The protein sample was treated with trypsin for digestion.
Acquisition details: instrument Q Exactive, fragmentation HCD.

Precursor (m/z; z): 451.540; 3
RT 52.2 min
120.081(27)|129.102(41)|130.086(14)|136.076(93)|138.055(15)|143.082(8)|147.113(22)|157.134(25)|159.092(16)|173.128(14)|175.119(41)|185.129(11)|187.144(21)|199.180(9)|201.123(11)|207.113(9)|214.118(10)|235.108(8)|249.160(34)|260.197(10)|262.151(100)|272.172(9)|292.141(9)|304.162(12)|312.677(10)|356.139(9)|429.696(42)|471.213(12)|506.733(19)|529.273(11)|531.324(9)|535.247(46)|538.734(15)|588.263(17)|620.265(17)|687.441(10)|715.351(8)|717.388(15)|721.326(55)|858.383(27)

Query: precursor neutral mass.
The neutral mass is 1351.598 Da, from (m/z − 1.00728) × 3.

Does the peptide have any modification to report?
Yes, it carries oxidation on M4.

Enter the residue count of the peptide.
Residues: 11.

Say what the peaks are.
y1	175.119
y2	262.151
y5	535.247
y6	721.326
y7	858.383
y7²⁺	429.696
y9²⁺	538.734
y10²⁺	620.265
y9-CH4SO²⁺	506.733
y10-CH4SO²⁺	588.263
a2	249.160
int YA-CO	207.113
int YA	235.108
int AM[Oxidation]H	356.139
imm(Y)	136.076
imm(W)	159.092

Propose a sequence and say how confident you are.
IYAM[Oxidation]HWGTDSR, high, 99%

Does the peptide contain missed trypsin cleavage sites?
No site was missed.